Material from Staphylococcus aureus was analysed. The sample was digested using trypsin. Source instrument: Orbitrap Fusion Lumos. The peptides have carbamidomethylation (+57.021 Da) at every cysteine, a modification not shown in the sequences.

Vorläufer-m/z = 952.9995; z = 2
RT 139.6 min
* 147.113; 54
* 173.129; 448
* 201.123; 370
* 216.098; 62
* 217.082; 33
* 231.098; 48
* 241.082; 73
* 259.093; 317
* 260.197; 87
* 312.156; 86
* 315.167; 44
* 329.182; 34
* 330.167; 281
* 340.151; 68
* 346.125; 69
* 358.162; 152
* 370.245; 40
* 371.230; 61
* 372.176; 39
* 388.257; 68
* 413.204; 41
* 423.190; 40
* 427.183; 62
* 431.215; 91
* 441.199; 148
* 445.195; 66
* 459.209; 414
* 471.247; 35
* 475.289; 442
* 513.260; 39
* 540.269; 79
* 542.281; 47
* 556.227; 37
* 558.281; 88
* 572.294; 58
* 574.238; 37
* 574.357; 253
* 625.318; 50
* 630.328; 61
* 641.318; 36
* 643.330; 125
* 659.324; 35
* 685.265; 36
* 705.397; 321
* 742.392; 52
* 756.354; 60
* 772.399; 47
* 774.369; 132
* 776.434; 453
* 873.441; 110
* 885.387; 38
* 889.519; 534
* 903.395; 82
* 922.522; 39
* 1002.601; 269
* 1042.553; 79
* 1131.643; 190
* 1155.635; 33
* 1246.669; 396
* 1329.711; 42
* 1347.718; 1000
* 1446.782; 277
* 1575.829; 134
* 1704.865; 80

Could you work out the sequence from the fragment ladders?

The precursor, m/z 952.9995 with charge state 2+, has neutral mass 1903.984 Da.

The y ions, taken from the C-terminus, build up from water plus a proton (19.018):
y1 147.113: +128.095 = K
y2 260.197: +113.084 = L/I
y3 388.257: +128.060 = Q
y4 475.289: +87.032 = S
y5 574.357: +99.068 = V
y6 705.397: +131.040 = M
y7 776.434: +71.037 = A
y8 889.519: +113.085 = L/I
y9 1002.601: +113.082 = L/I
y10 1131.643: +129.042 = E
y11 1246.669: +115.026 = D
y12 1347.718: +101.049 = T
y13 1446.782: +99.064 = V
y14 1575.829: +129.047 = E
y15 1704.865: +129.036 = E
The whole peptide (MH+) lies 200.13 above the last y ion, matching a gap that could be L/I + S, or T + V

b-ion series, N-terminus onward, starting at 1.007 (a proton):
b2 201.123: +200.116 = a gap that could be L/I + S, or T + V
b3 330.167: +129.044 = E
b4 459.209: +129.042 = E
b5 558.281: +99.072 = V
b6 659.324: +101.043 = T
b8 903.395: +244.071 = a gap that could be D + E, or M(+15.99) + P

That gives [200.116 Da]EEVTDELLAMVSQLK; these steps do not settle the rest. Each L may be isoleucine.

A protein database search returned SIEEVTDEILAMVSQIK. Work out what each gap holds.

Gap 200.116 -> SI (200.116)
Total: 1903.981 Da calculated, 1903.984 Da from the precursor.

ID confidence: high
Labelled peaks:
147.113 → y1+
173.129 → a2+
201.123 → b2+
216.098 → internal SQ
217.082 → internal TD
231.098 → internal EE-CO
241.082 → internal EE-H2O
259.093 → internal EE
260.197 → y2+
312.156 → b3-H2O+
315.167 → internal VSQ
329.182 → internal SQI
330.167 → b3+
340.151 → internal EEV-H2O
346.125 → internal TDE
358.162 → internal EEV
370.245 → y3-H2O+
371.230 → y3-NH3+
372.176 → internal IEE
388.257 → y3+
431.215 → a4+
441.199 → b4-H2O+
445.195 → internal EVTD
459.209 → b4+
471.247 → internal IEEV
475.289 → y4+
540.269 → b5-H2O+
558.281 → b5+
574.357 → y5+
641.318 → b6-H2O+
659.324 → b6+
705.397 → y6+
776.434 → y7+
885.387 → b8-H2O+
889.519 → y8+
903.395 → b8+
1002.601 → y9+
1131.643 → y10+
1246.669 → y11+
1329.711 → y12-H2O+
1347.718 → y12+
1446.782 → y13+
1575.829 → y14+
1704.865 → y15+